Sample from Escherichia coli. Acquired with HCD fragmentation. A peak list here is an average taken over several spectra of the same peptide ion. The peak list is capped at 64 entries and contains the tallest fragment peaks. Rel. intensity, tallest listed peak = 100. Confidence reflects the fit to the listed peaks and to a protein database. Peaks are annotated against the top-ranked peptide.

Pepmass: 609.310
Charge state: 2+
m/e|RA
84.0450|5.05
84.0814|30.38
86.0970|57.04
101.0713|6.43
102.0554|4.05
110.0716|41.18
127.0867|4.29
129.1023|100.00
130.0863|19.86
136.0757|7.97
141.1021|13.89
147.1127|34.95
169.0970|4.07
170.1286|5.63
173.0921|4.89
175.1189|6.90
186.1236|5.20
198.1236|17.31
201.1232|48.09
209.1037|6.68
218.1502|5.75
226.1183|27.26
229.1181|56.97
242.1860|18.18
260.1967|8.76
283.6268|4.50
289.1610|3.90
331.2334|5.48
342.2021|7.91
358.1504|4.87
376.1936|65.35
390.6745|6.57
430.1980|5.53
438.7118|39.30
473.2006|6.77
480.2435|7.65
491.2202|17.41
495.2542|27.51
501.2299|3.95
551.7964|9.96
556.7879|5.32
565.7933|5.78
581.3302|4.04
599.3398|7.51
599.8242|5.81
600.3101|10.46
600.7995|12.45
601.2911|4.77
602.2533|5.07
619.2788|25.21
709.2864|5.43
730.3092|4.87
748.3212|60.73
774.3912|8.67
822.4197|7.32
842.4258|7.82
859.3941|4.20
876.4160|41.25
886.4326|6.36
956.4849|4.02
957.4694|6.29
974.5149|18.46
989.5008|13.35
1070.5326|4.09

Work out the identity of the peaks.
{"376.1936": "y_3", "491.2202": "y_4", "619.2788": "y_5", "748.3212": "y_6", "876.4160": "y_7", "438.7118": "y_7++", "989.5008": "y_8", "495.2542": "y_8++", "551.7964": "y_9++", "229.1181": "b_2", "342.2021": "b_3", "599.3398": "b_5", "842.4258": "b_7", "556.7879": "b_9++", "602.2533": "y_5-NH3", "730.3092": "y_6-H2O", "859.3941": "y_7-NH3", "430.1980": "y_7-NH3++", "581.3302": "b_5-H2O", "201.1232": "a_2", "600.3101": "parent-H2O++", "600.7995": "parent-NH3++", "242.1860": "internal-LK", "501.2299": "internal-KEQN[Deamidated]", "84.0450": "immonium E-H2O", "84.0814": "immonium K-NH3", "86.0970": "immonium L/I", "101.0713": "immonium Q", "102.0554": "immonium E", "601.2911": "parent-NH3++ isotope"}

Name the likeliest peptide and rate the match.
DLLKEQN[Deamidated]NRS (very high)

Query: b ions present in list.
b2, b3, b5, b7 and b9.

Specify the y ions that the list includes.
y3, y4, y5, y6, y7, y8 and y9.

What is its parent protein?
Large-conductance mechanosensitive channel (mscL, P0A742), residues 127 to 136.